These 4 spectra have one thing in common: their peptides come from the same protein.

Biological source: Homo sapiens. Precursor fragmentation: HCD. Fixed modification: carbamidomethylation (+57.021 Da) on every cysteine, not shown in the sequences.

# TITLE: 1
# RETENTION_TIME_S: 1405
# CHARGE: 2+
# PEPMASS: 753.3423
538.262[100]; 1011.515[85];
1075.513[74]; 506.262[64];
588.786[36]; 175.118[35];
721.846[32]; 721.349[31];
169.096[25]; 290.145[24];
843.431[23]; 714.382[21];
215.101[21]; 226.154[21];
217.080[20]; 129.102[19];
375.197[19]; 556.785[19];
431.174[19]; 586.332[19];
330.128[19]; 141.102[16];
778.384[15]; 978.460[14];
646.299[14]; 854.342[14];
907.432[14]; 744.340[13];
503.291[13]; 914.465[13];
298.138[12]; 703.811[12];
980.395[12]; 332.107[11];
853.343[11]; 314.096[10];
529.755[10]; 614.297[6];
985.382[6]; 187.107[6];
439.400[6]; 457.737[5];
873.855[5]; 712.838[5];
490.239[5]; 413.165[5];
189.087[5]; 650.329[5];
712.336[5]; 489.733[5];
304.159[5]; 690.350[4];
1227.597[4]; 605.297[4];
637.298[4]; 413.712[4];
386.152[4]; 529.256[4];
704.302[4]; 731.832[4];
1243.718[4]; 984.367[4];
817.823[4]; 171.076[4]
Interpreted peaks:
141.102	int. PA-CO
169.096	int. PA
175.118	y1
187.107	a2
189.087	int. DT-CO
215.101	b2
217.080	int. DT
298.138	int. PAE
304.159	y2
314.096	int. DDT-H2O
330.128	b3
332.107	int. DDT
375.197	y3
413.165	b4-H2O
431.174	b4
457.737	y8-CH4SO++
489.733	y8++
490.239	y8++ M+1
503.291	y4
506.262	y9-CH4SO++
529.256	y9-H2O++
538.262	y9++
556.785	y10-CH4SO++
586.332	y5-CH4SO
588.786	y10++
614.297	y11-CH4SO++
637.298	y11-H2O++
646.299	y11++
650.329	y5
703.811	y12++
714.382	y6-CH4SO
721.349	precursor-CH4SO++
721.846	precursor-CH4SO++ M+1
744.340	precursor-H2O++
778.384	y6
843.431	y7-CH4SO
907.432	y7
914.465	y8-CH4SO
978.460	y8
985.382	b9-H2O
1011.515	y9-CH4SO
1075.513	y9
1227.597	y11-CH4SO
Peptide call: VDDTPAEQM[Oxidation]KAER 99%

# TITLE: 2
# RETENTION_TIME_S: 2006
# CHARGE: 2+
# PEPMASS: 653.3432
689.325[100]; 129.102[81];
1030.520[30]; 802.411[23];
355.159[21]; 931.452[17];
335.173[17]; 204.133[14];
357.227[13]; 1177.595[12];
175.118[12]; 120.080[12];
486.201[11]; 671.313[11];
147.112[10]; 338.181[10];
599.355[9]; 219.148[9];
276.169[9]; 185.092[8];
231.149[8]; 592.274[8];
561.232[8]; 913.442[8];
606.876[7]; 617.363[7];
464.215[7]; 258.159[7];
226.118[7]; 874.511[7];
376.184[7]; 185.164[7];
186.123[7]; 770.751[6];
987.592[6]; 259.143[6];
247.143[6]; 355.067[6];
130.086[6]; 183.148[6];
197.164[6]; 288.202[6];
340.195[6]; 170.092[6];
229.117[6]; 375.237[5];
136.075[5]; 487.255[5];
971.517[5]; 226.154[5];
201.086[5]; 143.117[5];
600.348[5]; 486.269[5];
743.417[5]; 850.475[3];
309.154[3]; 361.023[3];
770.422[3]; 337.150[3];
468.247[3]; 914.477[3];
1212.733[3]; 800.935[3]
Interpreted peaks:
120.080	immonium F
129.102	y1-H2O
130.086	y1-NH3
147.112	y1
186.123	y2-H2O
201.086	int. AE
204.133	y2
219.148	int. FV-CO
226.118	int. PGA
229.117	int. VE
247.143	int. FV
258.159	b2-H2O
259.143	b2-NH3
276.169	b2
335.173	y3
355.159	int. PGAE
357.227	b3-H2O
375.237	b3
376.184	int. FVE
464.215	y4
486.201	int. PGAEM
487.255	b4-NH3
592.274	y6
599.355	b5-H2O
617.363	b5
671.313	y7-H2O
689.325	y7
802.411	y8
913.442	y9-H2O
931.452	y9
971.517	b9
1030.520	y10
1177.595	y11
Peptide call: KFVELPGAEMGK 99%

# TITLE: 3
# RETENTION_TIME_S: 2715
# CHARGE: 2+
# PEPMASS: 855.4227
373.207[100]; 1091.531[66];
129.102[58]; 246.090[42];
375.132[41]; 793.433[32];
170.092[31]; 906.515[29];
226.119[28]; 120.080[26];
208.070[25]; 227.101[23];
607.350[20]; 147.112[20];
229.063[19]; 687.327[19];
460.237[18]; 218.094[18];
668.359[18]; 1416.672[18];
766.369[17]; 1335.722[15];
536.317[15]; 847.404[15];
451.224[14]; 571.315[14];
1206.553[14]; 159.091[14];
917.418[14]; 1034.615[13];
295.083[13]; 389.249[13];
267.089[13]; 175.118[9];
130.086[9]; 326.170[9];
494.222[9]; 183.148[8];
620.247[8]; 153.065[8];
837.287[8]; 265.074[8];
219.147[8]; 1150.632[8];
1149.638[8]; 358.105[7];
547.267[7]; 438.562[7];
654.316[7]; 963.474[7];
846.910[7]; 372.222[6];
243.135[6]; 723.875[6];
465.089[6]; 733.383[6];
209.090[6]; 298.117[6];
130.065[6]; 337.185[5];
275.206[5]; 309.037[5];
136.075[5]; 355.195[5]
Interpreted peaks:
120.080	immonium F
129.102	y1-H2O
130.086	y1-NH3
147.112	y1
159.091	immonium W
218.094	a2
229.063	b2-NH3
246.090	b2
275.206	y2
358.105	b3-NH3
372.222	y3-NH3
375.132	b3
389.249	y3
536.317	y4
607.350	y5
668.359	y10++
723.875	y11-H2O++
793.433	y6
846.910	precursor-NH3++
906.515	y7
917.418	b7
1034.615	y8
1149.638	y9
1150.632	y9 M+1
1335.722	y10
Peptide call: NMEWDKIWAFNKK 99%

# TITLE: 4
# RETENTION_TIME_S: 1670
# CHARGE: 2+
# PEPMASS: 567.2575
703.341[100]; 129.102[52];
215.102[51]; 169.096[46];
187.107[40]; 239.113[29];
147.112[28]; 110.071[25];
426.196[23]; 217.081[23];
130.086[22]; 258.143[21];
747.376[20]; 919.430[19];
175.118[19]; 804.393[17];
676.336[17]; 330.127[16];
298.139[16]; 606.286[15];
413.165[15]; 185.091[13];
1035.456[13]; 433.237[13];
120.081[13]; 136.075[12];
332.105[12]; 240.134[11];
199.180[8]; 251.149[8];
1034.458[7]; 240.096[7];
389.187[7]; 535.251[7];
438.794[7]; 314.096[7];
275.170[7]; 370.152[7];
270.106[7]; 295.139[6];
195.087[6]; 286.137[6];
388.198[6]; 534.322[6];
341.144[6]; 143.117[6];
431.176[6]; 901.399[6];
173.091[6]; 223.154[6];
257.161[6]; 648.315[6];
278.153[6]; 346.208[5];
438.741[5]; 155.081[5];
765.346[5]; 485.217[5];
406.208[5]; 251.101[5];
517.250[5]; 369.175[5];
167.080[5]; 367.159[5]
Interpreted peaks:
129.102	y1-H2O
130.086	y1-NH3
147.112	y1
169.096	int. PA
187.107	a2
215.102	b2
217.081	int. DT
278.153	y2
295.139	y5-NH3++
298.139	int. PAE
314.096	int. DDT-H2O
330.127	b3
332.105	int. DDT
388.198	y3-H2O
389.187	y3-NH3
406.208	y3
413.165	b4-H2O
426.196	int. PAEQ
431.176	b4
517.250	y4-H2O
535.251	y4
606.286	y5
703.341	y6
804.393	y7
901.399	y8-H2O
919.430	y8
1034.458	y9
Peptide call: VDDTPAEQMK 99%

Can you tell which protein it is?
Bifunctional glutamate/proline--tRNA ligase (EPRS1, P07814).